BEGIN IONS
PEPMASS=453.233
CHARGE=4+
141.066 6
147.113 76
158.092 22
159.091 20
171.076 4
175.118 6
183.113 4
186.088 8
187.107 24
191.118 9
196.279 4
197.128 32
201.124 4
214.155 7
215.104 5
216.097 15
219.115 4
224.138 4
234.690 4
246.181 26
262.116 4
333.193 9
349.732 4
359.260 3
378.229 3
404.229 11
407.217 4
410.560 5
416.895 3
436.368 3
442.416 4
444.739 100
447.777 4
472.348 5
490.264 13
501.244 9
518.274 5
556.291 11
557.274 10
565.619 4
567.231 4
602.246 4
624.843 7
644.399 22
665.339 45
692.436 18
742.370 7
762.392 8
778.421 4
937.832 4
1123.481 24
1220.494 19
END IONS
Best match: TNAFEHTDHLGDLIVK (confidence 99%)
Modifications: none | Molecular formula: C80H124N22O26 | Monoisotopic mass: 1808.9057 Da | Share of listed intensity explained: 24% | Residues whose order the peaks leave open: T1-N2, F4-D8, H9-L10, G11-D12
Labelled peaks:
y1	147.11
b2	216.10
y2	246.18
y3	359.26
y8^2+	447.78
y4	472.35
y6	644.40
y13^2+	762.39

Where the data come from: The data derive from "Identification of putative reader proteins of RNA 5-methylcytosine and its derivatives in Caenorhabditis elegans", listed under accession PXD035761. Source organism: Caenorhabditis elegans. Experimental condition: material: whole worm lysate, RNA bait pulldown; time: gravid adult; medium: NGM plates with E. coli HB101. Digestion of the proteins employed trypsin. The measurements were made on Q Exactive. Peaks come from MaxQuant's processed lists, in which most multiply charged fragments are given as 1+.